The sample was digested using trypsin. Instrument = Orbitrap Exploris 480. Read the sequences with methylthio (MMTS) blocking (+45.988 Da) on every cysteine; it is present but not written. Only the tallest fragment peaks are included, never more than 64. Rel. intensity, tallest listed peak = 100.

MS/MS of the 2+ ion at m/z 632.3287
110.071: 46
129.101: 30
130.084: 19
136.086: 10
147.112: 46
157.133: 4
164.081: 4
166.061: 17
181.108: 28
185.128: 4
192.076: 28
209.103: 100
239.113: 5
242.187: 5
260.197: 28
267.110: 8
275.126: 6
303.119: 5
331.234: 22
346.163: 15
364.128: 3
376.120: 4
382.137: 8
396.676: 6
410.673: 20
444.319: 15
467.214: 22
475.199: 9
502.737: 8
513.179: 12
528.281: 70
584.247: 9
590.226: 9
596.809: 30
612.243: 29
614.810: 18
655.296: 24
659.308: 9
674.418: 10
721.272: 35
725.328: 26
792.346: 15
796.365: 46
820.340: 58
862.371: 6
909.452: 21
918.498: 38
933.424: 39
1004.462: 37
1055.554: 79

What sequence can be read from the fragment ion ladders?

The precursor appears at m/z 632.3287 with charge 2+; its neutral mass is 1262.643 Da.

y ions in order from the C-terminus, measured from water plus a proton (19.018):
y1 147.112: +128.094 = K
y2 260.197: +113.085 = L/I
y3 331.234: +71.037 = A
y4 444.319: +113.085 = L/I
y6 674.418: +230.099 = perhaps E + T, or M + V (order unknown)
y8 918.498: +244.080 = perhaps D + E, or M(+15.99) + P (order unknown)
y9 1055.554: +137.056 = H
Taking the last y ion from MH+ leaves 208.10 = perhaps A + H (order unknown)

The b series goes from the N-terminus, and its starting value is a proton (1.007):
b2 209.103: +208.096 = perhaps A + H (order unknown)
b3 346.163: +137.060 = H
b4 475.199: +129.036 = E
b5 590.226: +115.027 = D
b6 721.272: +131.046 = M
b7 820.340: +99.068 = V
b8 933.424: +113.084 = L/I
b9 1004.462: +71.038 = A
Gap from the last b ion to MH+ - H2O: 241.18 = perhaps K + L/I (order unknown)

What the steps support is [gap 208.096]HEDMVLALK; they leave the rest open. L stands for leucine or isoleucine, which have the same mass.

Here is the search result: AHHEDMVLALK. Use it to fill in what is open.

208.096: AH, 208.096 by calculation
Calculated mass 1262.644 Da; observed 1262.643 Da.

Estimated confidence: 0.99
Fragment matches: imm H = 110.07, y1-H2O = 129.10, y1 = 147.11, int LA-CO = 157.13, a2 = 181.11, int LA = 185.13, b2 = 209.10, int HE-CO = 239.11, y2-H2O = 242.19, y2 = 260.20, int HE = 267.11, int HH = 275.13, y3 = 331.23, b3 = 346.16, int HED-H2O = 364.13, int EDM = 376.12, int HED = 382.14, b7++ = 410.67, y4 = 444.32, b8++ = 467.21, b4 = 475.20, b9++ = 502.74, int HEDM = 513.18, y9++ = 528.28, b5 = 590.23, y10++ = 596.81, y6 = 674.42, b6 = 721.27, a7 = 792.35, b7 = 820.34, y8 = 918.50, b8 = 933.42, b9 = 1004.46, y9 = 1055.55